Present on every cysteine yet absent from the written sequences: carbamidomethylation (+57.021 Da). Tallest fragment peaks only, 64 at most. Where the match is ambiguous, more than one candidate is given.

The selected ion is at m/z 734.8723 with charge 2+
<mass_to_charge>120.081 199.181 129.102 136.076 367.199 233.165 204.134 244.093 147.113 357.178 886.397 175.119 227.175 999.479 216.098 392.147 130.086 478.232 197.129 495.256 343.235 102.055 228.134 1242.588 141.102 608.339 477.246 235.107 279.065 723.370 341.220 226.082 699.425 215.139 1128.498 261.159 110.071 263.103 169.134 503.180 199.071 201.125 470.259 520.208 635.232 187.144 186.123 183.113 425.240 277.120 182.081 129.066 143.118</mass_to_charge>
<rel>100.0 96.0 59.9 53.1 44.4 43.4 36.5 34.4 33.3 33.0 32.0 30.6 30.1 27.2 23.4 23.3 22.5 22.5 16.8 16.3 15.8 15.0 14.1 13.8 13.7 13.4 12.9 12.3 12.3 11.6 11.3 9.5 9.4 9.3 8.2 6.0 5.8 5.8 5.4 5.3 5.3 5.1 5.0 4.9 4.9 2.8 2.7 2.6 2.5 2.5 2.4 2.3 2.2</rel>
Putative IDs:
- LLNEIM(+31.99)DIQYGK (0.90)
Molecular formula: C64H105N15O22S; Error: +1.4 ppm; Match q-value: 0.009; Precursor neutral mass: 1467.730 Da
Peak annotations: 102.055 -> imm(E), 129.102 -> y1-18, 130.086 -> y1-17, 136.076 -> imm(Y), 147.113 -> y1, 186.123 -> y2-18, 199.181 -> a2, 204.134 -> y2, 216.098 -> int. NE-28, 226.082 -> int. NE-18, 227.175 -> b2, 228.134 -> int. LN, 244.093 -> int. NE, 277.120 -> int. IM(+31.99), 279.065 -> int. M(+31.99)D, 341.220 -> b3, 357.178 -> int. LNE, 367.199 -> y3, 392.147 -> int. IM(+31.99)D, 470.259 -> b4, 477.246 -> y4-18, 478.232 -> y4-17, 495.256 -> y4, 520.208 -> int. NEIM(+31.99), 608.339 -> y5, 723.370 -> y6, 886.397 -> y7, 999.479 -> y8

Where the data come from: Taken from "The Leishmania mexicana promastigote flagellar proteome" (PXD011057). The biological material was derived from Leishmania mexicana MHOM/GT/2001/U1103. Conditions of this sample: run type: fraction series; time: promastigote stage; material: deflagellated cell bodies; extract: detergent-soluble (1% octylglucoside supernatant); fraction: gel slice 3. The proteins had been digested by trypsin. The experiment used Q Exactive as its mass spectrometer.